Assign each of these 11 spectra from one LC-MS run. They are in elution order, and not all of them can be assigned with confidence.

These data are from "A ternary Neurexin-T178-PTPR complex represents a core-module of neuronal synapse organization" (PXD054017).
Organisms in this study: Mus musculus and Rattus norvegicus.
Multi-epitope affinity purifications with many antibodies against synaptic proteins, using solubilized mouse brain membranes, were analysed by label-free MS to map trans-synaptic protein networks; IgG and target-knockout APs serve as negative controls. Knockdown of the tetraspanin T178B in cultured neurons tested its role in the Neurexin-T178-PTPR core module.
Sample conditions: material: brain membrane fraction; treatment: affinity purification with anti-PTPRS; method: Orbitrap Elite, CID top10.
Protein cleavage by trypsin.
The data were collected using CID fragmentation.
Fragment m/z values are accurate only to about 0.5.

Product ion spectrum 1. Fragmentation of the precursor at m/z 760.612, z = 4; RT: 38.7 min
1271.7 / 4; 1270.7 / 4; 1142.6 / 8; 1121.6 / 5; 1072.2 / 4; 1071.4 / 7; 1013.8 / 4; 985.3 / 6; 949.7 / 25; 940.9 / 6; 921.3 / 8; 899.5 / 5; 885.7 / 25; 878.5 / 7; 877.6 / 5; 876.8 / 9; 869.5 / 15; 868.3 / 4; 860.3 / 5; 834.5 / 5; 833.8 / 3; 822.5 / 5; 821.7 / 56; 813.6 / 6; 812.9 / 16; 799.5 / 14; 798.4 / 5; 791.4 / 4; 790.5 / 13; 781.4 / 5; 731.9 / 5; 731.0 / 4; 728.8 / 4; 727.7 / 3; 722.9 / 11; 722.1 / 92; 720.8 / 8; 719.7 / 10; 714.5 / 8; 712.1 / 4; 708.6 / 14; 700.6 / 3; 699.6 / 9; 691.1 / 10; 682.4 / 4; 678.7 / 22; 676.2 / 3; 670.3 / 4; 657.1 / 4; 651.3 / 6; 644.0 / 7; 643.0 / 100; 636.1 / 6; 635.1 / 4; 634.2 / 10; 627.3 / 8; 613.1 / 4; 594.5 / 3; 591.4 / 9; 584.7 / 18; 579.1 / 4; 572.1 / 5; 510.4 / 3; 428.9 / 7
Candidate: VSHVC(+57.02)SQTN(+0.98)GAGAQQASAPPAPDRYEALR
Match confidence: high
Monoisotopic mass: 3038.4264 Da | Order taken from the database: V1-S6, N9-A11, G12-A13, Q15-A16, P19-R24, Y25-R29
Peak identities:
* 643.0 = y11^2
* 722.1 = y13^2
* 821.7 = y15^2
* 885.7 = y16^2
* 949.7 = y18^2
* 678.7 = y12^2
* 812.9 = y15-NH3^2 or y15-H2O^2
* 869.5 = b18-H2O^2
* 799.5 = b16^2
* 790.5 = b16-H2O^2 or y6-NH3
* 691.1 = b14-H2O^2
* 634.2 = y5-NH3
* 699.6 = b14^2
* 714.5 = y21^3
* 1142.6 = b11
* 878.5 = b18^2
* 651.3 = y5
* 899.5 = b8
* 1121.6 = y22^2
* 781.4 = b7-NH3
* 798.4 = b7
* 1270.7 = b13
* 1271.7 = b13 M+1
* 670.3 = b6
* 635.1 = y5-NH3 M+1

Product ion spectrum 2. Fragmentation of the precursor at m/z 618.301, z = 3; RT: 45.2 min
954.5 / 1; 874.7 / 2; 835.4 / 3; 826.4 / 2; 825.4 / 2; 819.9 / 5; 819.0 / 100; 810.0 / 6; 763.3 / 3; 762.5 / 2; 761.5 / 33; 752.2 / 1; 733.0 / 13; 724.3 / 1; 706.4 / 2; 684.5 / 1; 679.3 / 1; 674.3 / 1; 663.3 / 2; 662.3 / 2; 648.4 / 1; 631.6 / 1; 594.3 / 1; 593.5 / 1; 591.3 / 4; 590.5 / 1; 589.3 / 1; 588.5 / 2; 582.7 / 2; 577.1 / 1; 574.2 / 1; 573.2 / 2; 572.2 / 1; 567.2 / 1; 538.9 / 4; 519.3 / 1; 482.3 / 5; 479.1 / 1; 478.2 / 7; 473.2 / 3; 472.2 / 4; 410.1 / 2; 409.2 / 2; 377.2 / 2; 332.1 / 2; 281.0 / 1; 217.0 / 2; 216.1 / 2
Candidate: SQ(+0.98)DGPYQIKEDITTTR
Match confidence: high
Monoisotopic mass: 1851.8850 Da | Order taken from the database: S1-Q2, P5-Q7, T13-R16
Peak identities:
* 819.0 = y14^2
* 761.5 = y13^2
* 733.0 = y12^2
* 478.2 = y4
* 810.0 = y14-H2O^2
* 482.3 = y8^2
* 591.3 = y5
* 538.9 = y9^2
* 835.4 = y7
* 217.0 = b2
* 706.4 = y6
* 479.1 = y4 M+1

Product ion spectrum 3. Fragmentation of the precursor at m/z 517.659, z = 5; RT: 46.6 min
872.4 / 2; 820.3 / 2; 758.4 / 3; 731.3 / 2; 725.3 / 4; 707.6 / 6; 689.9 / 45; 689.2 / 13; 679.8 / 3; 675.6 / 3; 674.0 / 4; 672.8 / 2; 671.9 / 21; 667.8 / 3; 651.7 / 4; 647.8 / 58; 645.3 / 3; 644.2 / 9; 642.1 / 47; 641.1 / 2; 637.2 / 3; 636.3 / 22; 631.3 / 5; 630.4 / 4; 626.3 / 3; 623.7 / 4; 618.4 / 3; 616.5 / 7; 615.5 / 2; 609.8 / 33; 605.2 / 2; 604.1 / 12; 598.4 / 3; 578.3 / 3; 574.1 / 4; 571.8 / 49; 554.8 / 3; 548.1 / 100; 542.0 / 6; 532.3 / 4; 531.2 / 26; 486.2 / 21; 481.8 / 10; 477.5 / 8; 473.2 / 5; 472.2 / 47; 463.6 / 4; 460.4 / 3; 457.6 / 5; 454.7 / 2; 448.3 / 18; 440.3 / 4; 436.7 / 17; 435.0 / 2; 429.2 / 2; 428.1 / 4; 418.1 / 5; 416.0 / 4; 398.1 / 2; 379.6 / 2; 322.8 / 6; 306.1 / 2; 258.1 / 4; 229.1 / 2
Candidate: (+27.99)-TKC(+57.02)LLNNADLAPHHPKDPVEMR
Match confidence: moderate
Close rivals: TK(+27.99)C(+57.02)LLNNADLAPHHPKDPVEMR, very low; T(+27.99)KC(+57.02)LLNNADLAPHHPKDPVEMR, very low
Same sequence; the site is what is uncertain.
Peak identities, assuming the first:
* 548.1 = y14^3
* 647.8 = y17^3
* 571.8 = y15^3
* 472.2 = b8^2 or y12^3
* 609.8 = y16^3
* 531.2 = b4
* 671.9 = y11^2
* 486.2 = y8^2
* 448.3 = y11^3
* 436.7 = b7^2
* 644.2 = b5
* 631.3 = y5
* 532.3 = b4 M+1
* 258.1 = b2
* 645.3 = b5 M+1
* 758.4 = b6
* 872.4 = b7
* 306.1 = y2

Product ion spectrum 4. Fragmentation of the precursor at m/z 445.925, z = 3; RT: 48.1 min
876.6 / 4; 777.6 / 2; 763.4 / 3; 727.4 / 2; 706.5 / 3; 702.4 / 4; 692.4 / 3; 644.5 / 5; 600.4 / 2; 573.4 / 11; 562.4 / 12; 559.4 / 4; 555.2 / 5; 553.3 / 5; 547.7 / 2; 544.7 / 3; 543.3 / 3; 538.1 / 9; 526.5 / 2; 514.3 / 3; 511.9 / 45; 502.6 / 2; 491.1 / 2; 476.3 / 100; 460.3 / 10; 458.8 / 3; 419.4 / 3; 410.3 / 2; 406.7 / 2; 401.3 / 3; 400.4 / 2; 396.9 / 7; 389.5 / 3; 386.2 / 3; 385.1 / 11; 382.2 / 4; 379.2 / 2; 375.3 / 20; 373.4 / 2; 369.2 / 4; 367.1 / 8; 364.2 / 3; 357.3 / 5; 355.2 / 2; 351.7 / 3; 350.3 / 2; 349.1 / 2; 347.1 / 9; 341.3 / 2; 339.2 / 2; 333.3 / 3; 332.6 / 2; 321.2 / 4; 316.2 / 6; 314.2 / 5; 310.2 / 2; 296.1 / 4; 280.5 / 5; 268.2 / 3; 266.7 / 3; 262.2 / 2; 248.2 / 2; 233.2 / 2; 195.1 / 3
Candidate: ET(-18.01)TAGHLALLVTK
Match confidence: low
Close rivals: E(-18.01)TTAGHLALLVTK, very low; ETT(-18.01)AGHLALLVTK, very low
Same sequence; the site is what is uncertain.
Peak identities, assuming the first:
* 476.3 = y9^2
* 511.9 = y10^2
* 375.3 = y11^3
* 562.4 = y11^2
* 573.4 = y5
* 385.1 = b4
* 460.3 = y4
* 347.1 = y3
* 367.1 = b4-H2O
* 644.5 = y6
* 296.1 = b3-H2O
* 382.2 = b8^2
* 692.4 = b7
* 763.4 = b8
* 386.2 = b4 M+1
* 195.1 = b2-H2O
* 379.2 = y7^2
* 248.2 = y2

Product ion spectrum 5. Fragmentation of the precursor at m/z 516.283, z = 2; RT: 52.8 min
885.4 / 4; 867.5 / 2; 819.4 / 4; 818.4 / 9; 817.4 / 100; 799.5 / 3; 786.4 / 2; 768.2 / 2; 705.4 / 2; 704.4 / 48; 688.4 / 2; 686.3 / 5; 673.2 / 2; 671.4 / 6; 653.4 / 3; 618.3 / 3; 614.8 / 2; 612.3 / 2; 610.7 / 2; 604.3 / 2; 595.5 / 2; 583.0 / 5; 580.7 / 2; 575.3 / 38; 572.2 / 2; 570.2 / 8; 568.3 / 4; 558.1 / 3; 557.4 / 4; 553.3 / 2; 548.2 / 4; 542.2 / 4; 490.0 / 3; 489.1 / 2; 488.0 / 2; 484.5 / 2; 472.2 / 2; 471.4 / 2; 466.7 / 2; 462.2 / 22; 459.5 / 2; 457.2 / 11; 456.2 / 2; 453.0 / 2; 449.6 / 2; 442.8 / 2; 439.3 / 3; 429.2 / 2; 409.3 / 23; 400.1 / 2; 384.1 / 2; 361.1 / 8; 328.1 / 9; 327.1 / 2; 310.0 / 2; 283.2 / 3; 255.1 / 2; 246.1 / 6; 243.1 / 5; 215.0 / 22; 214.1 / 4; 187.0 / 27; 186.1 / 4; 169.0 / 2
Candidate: N(+0.98)VLELTDVK
Match confidence: very high
Monoisotopic mass: 1030.5546 Da | Order taken from the database: N1-V2
Peak identities:
* 817.4 = y7
* 704.4 = y6
* 575.3 = y5
* 187.0 = a2
* 409.3 = y7^2
* 462.2 = y4
* 215.0 = b2
* 457.2 = b4
* 818.4 = y7 M+1
* 328.1 = b3
* 361.1 = y3
* 570.2 = b5
* 246.1 = y2
* 671.4 = b6
* 686.3 = y6-H2O
* 885.4 = b8
* 653.4 = b6-H2O
* 799.5 = y7-H2O
* 786.4 = b7
* 705.4 = y6 M+1
* 429.2 = a4

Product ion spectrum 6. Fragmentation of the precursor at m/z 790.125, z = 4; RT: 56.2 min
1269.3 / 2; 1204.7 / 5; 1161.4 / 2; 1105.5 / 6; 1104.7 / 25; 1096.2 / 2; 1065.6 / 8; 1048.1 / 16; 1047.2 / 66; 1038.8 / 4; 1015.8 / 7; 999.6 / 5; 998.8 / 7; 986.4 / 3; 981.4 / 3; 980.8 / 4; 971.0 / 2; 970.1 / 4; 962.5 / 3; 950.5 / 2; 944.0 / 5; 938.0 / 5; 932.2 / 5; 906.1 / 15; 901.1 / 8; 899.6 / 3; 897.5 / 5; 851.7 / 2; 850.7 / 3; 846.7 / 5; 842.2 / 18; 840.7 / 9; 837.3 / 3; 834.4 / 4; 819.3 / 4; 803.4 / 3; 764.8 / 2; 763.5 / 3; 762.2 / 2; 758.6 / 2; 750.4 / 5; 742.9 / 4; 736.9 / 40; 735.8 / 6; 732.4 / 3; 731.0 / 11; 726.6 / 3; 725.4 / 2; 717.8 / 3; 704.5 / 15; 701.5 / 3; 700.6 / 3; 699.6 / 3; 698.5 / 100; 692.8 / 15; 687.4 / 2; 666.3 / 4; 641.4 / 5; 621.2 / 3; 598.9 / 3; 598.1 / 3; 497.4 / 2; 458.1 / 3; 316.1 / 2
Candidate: unidentified

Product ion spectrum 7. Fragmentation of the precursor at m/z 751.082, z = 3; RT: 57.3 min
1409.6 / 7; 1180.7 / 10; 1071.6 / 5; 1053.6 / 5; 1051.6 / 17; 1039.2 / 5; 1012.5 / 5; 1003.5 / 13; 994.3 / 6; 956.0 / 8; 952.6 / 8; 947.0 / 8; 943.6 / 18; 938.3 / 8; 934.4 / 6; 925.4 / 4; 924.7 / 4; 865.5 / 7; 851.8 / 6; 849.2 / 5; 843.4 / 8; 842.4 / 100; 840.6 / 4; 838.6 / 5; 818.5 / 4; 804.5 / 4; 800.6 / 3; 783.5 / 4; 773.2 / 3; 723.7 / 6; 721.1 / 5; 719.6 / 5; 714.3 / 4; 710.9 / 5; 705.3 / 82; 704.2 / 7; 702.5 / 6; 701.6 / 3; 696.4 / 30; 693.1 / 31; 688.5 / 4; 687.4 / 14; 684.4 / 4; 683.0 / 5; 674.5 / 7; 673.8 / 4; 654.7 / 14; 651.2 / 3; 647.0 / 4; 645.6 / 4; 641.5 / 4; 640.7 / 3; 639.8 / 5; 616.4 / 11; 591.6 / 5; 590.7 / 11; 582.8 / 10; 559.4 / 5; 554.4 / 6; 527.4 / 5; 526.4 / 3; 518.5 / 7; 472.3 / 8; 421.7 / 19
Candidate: GAVLGRPTLSVQ(+0.98)QTPEGSLLAR
Match confidence: very high
Monoisotopic mass: 2250.2332 Da | Order taken from the database: G1-V3, G5-R6, P7-L9, P15-E16, L19-A21
Peak identities:
* 842.4 = y8
* 705.3 = b14^2
* 696.4 = b14-H2O^2
* 421.7 = y8^2
* 943.6 = y9
* 1051.6 = b11
* 654.7 = b13^2
* 1003.5 = b20^2 or y19-H2O^2
* 590.7 = b12^2
* 616.4 = y6
* 582.8 = b12-NH3^2
* 1180.7 = b12
* 947.0 = b19^2 or y18-H2O^2
* 843.4 = y8 M+1
* 472.3 = y4
* 952.6 = b10
* 956.0 = y18^2
* 865.5 = b9
* 554.4 = b6
* 1012.5 = y19^2
* 1071.6 = y10
* 559.4 = y5
* 1039.2 = b21^2
* 818.5 = b16^2

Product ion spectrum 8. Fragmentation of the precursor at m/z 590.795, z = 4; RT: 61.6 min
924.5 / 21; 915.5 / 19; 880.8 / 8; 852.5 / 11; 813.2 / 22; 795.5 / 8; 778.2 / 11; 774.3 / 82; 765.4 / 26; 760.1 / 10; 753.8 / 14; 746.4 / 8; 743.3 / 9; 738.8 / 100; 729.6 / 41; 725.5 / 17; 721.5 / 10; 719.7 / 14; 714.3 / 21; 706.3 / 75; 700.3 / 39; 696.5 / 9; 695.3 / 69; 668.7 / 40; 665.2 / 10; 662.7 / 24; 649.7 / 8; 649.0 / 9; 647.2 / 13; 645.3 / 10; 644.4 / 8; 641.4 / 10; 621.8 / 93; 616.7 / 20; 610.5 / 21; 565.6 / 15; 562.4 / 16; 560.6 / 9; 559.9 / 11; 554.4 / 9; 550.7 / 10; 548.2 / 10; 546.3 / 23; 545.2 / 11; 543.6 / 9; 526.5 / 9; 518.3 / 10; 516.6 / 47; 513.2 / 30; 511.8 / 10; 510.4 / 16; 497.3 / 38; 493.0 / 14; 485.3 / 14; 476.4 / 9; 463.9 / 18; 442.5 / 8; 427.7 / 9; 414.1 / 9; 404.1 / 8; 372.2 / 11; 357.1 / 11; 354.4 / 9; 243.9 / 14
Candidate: DQIGVSGGVASFVC(+71.04)QATGDPKPR
Match confidence: moderate
Peak identities:
* 738.8 = y13^2
* 621.8 = y11^2
* 774.3 = y14^2
* 695.3 = y12^2
* 516.6 = y14^3
* 668.7 = y20^3
* 497.3 = y4
* 513.2 = b5
* 714.3 = b8
* 924.5 = y18^2
* 357.1 = b3
* 559.9 = b12^2
* 852.5 = y16^2
* 414.1 = b4
* 442.5 = b10^2
* 795.5 = b9-H2O

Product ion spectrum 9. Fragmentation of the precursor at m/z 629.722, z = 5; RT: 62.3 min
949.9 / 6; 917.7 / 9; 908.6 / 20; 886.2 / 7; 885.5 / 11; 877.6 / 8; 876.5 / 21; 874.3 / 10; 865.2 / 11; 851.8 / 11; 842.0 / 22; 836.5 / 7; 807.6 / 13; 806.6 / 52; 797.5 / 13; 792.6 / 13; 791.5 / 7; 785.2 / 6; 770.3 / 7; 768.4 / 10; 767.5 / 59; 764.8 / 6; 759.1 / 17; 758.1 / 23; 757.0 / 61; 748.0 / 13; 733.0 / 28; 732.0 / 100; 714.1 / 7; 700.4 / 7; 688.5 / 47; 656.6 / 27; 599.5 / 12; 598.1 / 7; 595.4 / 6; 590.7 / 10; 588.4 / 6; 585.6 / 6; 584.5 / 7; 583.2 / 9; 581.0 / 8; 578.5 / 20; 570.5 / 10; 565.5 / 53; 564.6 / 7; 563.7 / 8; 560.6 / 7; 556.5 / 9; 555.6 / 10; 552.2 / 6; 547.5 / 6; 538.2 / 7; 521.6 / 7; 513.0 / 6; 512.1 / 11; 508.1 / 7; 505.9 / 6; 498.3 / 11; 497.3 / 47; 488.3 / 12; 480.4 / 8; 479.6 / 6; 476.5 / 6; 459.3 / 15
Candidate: (+27.99)-FIREPKDQIGVSGGVASFVC(+57.02)QATGDPKPR
Match confidence: very low
Peak identities:
* 732.0 = y13^2
* 757.0 = b14^2
* 767.5 = y14^2
* 565.5 = y10^2
* 806.6 = b15^2
* 497.3 = y4
* 688.5 = y12^2
* 656.6 = b11^2
* 842.0 = b16^2
* 578.5 = b9^2
* 797.5 = b15-H2O^2
* 885.5 = b17^2
* 498.3 = y4 M+1
* 874.3 = y17^2
* 583.2 = y17^3
* 917.7 = y18^2
* 770.3 = y7

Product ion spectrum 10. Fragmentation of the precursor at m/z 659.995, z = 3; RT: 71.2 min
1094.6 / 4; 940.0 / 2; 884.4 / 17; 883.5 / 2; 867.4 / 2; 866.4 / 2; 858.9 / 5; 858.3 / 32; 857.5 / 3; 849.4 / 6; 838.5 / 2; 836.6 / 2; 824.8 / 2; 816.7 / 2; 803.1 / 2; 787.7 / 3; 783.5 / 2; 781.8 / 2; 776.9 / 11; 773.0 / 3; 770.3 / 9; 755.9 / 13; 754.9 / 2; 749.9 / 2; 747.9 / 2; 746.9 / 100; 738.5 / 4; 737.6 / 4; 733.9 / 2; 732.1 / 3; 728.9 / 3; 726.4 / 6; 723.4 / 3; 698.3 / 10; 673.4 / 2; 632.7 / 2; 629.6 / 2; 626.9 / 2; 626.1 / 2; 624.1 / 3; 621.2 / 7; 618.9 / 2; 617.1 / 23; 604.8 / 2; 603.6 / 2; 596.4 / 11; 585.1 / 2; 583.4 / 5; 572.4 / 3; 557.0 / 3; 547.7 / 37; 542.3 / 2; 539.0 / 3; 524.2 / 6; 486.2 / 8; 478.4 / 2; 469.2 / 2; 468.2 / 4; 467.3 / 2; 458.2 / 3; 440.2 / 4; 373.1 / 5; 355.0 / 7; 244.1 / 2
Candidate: EDQLPPGFPNID(-18.01)MGPQLK
Match confidence: high
Monoisotopic mass: 1976.9666 Da | Order taken from the database: E1-Q3, P6-G7, P9-N10, D12-M13, G14-K18
Peak identities:
* 746.9 = y14^2
* 547.7 = y10^2
* 858.3 = y16-H2O^2
* 884.4 = b8
* 698.3 = y13^2
* 770.3 = y7
* 486.2 = b4
* 355.0 = b3-H2O
* 621.2 = y11^2
* 373.1 = b3
* 583.4 = b5
* 1094.6 = y10
* 458.2 = a4
* 542.3 = y5
* 467.3 = y4-H2O
* 883.5 = y8

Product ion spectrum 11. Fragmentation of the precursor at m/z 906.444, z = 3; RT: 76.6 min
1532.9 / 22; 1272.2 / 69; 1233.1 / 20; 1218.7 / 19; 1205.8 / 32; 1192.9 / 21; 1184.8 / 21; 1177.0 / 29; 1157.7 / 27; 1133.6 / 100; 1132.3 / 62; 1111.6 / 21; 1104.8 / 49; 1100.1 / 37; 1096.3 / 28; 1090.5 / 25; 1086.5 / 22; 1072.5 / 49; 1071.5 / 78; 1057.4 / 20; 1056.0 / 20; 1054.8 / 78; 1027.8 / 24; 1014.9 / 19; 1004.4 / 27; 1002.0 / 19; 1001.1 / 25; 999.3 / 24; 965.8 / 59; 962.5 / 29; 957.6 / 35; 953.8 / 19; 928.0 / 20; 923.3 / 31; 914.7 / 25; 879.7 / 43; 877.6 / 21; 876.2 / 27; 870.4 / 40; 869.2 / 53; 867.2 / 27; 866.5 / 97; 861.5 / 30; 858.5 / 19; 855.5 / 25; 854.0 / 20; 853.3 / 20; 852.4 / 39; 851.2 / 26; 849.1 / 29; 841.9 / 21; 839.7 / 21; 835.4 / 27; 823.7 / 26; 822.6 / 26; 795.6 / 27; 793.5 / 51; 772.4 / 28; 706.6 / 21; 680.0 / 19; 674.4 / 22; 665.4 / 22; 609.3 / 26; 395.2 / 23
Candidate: VILQPLEGIM(+15.99)GSDYINANYVDGYR with an M+1 precursor
Match confidence: moderate
Close rivals: VILQ(+0.98)PLEGIM(+15.99)GSDYINANYVDGYR, very low; VILQPLEGIM(+15.99)GSDYIN(+0.98)ANYVDGYR, very low
Peak identities, assuming the first:
* 1071.5 = y9
* 1054.8 = b19^2
* 1132.3 = y20^2
* 793.5 = b7
* 1072.5 = y9 M+1
* 957.6 = y8
* 962.5 = y17^2
* 772.4 = y6
* 609.3 = y5
* 395.2 = y3
* 674.4 = y11^2
* 1532.9 = b14
* 1184.8 = y10
* 877.6 = y15^2